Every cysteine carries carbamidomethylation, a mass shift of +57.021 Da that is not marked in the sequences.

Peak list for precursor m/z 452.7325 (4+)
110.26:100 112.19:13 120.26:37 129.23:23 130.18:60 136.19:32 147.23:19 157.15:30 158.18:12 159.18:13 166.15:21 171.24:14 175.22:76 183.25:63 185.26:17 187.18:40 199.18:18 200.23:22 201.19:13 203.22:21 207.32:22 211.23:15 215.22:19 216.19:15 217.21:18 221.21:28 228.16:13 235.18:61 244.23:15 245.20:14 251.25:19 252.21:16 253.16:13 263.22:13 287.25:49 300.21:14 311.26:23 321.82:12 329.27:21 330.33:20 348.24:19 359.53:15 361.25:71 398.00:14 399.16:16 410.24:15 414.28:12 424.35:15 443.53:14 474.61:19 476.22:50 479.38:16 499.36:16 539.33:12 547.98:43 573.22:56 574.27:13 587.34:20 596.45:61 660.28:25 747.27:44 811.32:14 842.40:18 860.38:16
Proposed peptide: TTFNHPLHLSSPDSVR
ID confidence: near certain
PTMs: none; Chemical formula: C79H122N24O25; Calculated mass: 1806.9013 Da; Cleavages seen: 9 of 15; Source protein: Uncharacterized protein (SPN3US_0165, G5DEQ8); Location: 11-26; Observed mass: 1806.901 Da; Residues the ladder does not order: F3-L7, S14-V15
Peak labels:
imm(H): 110.26
y1: 175.22
y3: 361.25
y5: 573.22
y4: 476.22
y5++: 287.25
y7: 747.27
imm(F): 120.26
y6: 660.28
b2: 203.22
y8: 860.38
y9++: 499.36
b7: 811.32
y5 iso1: 574.27

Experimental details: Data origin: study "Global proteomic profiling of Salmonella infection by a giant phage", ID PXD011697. Species: Salmonella phage SPN3US. Conditions of this sample: material: cells; medium: M9CA medium with glucose. The peptides come from proteins digested with trypsin. The experiment used Orbitrap Fusion Lumos as its mass spectrometer. Low-resolution MS/MS; allow 0.5 m/z on fragment masses.